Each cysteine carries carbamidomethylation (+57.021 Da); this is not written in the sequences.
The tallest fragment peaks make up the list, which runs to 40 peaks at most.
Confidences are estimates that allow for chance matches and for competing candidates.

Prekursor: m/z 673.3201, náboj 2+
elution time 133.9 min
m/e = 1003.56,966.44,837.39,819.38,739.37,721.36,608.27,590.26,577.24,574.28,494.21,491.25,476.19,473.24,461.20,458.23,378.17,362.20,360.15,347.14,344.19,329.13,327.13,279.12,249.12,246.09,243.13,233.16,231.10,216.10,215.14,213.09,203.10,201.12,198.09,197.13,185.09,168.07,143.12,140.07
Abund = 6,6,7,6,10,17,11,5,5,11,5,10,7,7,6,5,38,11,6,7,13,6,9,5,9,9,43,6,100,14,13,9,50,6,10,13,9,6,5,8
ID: TEFLTFMNTEL
Probability: 75%
Interpreted peaks:
mz,ion
231.10,b2
378.17,b3
491.25,b4
739.37,b6
243.13,y2-H2O
458.23,y4-H2O
590.26,y5-NH3
837.39,y7-H2O
213.09,b2-H2O
360.15,b3-H2O
473.24,b4-H2O
574.28,b5-H2O
721.36,b6-H2O
966.44,b8-H2O
203.10,a2
197.13,int. LT-H2O
198.09,int. NT-H2O
215.14,int. LT
216.10,int. NT
246.09,int. MN
249.12,int. TF
279.12,int. FM
329.13,int. MNT-H2O
347.14,int. MNT
494.21,int. TFMN

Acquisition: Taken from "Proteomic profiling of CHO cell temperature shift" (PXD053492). The sample was obtained from Cricetulus griseus. Conditions of this sample: strain: CHO-K1 (monoclonal antibody producing); material: cells; medium: SFM-II; treatment: temperature shift to 31 °C. The peptides come from proteins digested with trypsin. Run on Orbitrap Eclipse, fragmented with HCD.